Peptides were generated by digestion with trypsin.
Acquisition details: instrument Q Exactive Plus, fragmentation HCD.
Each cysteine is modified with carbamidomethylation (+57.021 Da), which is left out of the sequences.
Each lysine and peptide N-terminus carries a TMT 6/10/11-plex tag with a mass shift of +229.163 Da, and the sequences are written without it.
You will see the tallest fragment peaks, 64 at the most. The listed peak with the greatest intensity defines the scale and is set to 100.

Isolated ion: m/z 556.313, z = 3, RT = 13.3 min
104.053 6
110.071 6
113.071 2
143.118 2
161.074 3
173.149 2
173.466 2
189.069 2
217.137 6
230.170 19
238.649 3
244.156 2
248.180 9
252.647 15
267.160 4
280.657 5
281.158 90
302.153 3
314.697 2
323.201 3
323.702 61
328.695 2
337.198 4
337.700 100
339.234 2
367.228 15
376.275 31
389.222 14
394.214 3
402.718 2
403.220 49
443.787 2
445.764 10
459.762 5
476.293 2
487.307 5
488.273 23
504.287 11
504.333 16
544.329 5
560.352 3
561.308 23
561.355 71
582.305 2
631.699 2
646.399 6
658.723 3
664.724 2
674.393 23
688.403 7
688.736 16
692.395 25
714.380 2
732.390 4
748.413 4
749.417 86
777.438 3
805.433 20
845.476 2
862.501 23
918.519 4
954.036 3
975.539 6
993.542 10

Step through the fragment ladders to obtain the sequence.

Taking the precursor at m/z 556.313 with its charge of 3+, we get a neutral mass of 1665.917 Da.

Here is the y series, read from the C-terminus and starting from water plus a proton (19.018):
y1 376.275: +357.257 = K(+229.16)
y2 504.333: +128.058 = Q
y3 561.355: +57.022 = G
y4 692.395: +131.040 = M
y5 749.417: +57.022 = G
y6 862.501: +113.084 = L/I
y7 993.542: +131.041 = M
Spacing between the final y ion and MH+: 673.38 = a stretch that the mass alone does not identify

b series from the N-terminal end, starting value H+ (1.007):
b1 367.228: +366.221 = H with the terminal +229.16
b2 504.287: +137.059 = H
b3 561.308: +57.021 = G
b4 674.393: +113.085 = L/I
b5 805.433: +131.040 = M
b6 918.519: +113.086 = L/I
b7 975.539: +57.020 = G

The match is HHGIMIGMGQK (calculated mass 1665.921 Da). The ladders do not distinguish L from I.

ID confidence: 99%
Identified fragments: imm(M) (104.05) | imm(H) (110.07) | int. GM-CO (161.07) | int. GM (189.07) | intact tag (230.17) | y2-NH3++ (244.16) | b2++ (252.65) | b3++ (281.16) | int. GIM (302.15) | b4-H2O++ (328.70) | b4++ (337.70) | a1 (339.23) | b1 (367.23) | y1 (376.28) | b5-H2O++ (394.21) | b5++ (403.22) | b6++ (459.76) | a2 (476.29) | y2-NH3 (487.31) | b7++ (488.27) | b2 (504.29) | y2 (504.33) | y3-NH3 (544.33) | b3 (561.31) | y3 (561.36) | b9++ (582.31) | a4 (646.40) | b4 (674.39) | y4 (692.40) | y5-NH3 (732.39) | y5 (749.42) | a5 (777.44) | b5 (805.43) | y6-NH3 (845.48) | y6 (862.50) | b6 (918.52) | b7 (975.54) | y7 (993.54)